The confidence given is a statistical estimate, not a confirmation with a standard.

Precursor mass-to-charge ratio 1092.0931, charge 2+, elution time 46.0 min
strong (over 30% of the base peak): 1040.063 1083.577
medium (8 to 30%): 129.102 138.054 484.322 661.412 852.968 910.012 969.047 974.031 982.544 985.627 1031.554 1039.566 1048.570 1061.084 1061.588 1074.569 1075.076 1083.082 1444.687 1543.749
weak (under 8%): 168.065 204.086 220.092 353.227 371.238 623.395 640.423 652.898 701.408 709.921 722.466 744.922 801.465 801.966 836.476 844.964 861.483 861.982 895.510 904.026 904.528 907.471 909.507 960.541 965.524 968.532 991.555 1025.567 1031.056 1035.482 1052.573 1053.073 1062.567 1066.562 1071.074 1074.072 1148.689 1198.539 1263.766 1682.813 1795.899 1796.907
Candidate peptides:
- GGKKLRVFVYRNSLCIENS, probability 0.99
Modified residues: none | Formula: C96H159N29O27S | Calculated mass: 2182.1681 Da | Matched intensity: 55% | Bonds covered: 11 of 18 | Source protein: Transforming growth factor-beta-induced protein ig-h3 (TGFBI, Q15582) | Organism: Homo sapiens | Neutral mass: 2182.172 Da
Labelled peaks: 220.092 -> y2 | 353.227 -> b4-H2O | 371.238 -> b4 | 484.322 -> b5 | 623.395 -> b6-NH3 | 640.423 -> b6 | 652.898 -> b11^2+ | 701.408 -> b12-NH3^2+ | 709.921 -> b12^2+ | 722.466 -> b7-NH3 | 744.922 -> b13-NH3^2+ | 801.465 -> b14-NH3^2+ | 801.966 -> b14-NH3^2+ iso1 | 852.968 -> b15-NH3^2+ | 861.483 -> b15^2+ | 861.982 -> b15^2+ iso1 | 909.507 -> b16-NH3^2+ | 910.012 -> b16-NH3^2+ iso1 | 974.031 -> b17-NH3^2+ | 982.544 -> b17^2+ | 985.627 -> b9 | 1031.056 -> b18-NH3^2+ | 1031.554 -> b18-NH3^2+ iso1 | 1035.482 -> y9 | 1039.566 -> b18^2+ | 1083.082 -> parent-H2O^2+ | 1083.577 -> parent-NH3^2+ | 1148.689 -> b10 | 1198.539 -> y10 | 1444.687 -> y12 | 1543.749 -> y13 | 1682.813 -> y14-NH3 | 1795.899 -> y15-NH3 | 1796.907 -> y15-NH3 iso1

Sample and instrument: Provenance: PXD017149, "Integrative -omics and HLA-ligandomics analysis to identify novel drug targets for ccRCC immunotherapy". The sample comes from Homo sapiens. Conditions of this sample: material: tumor tissue; clinical group: clear cell renal cell carcinoma; extract: HLA class II peptides (Tü39 and L243 immunoprecipitation). Protease digestion: not performed. Which instrument and fragmentation? LTQ Orbitrap and HCD.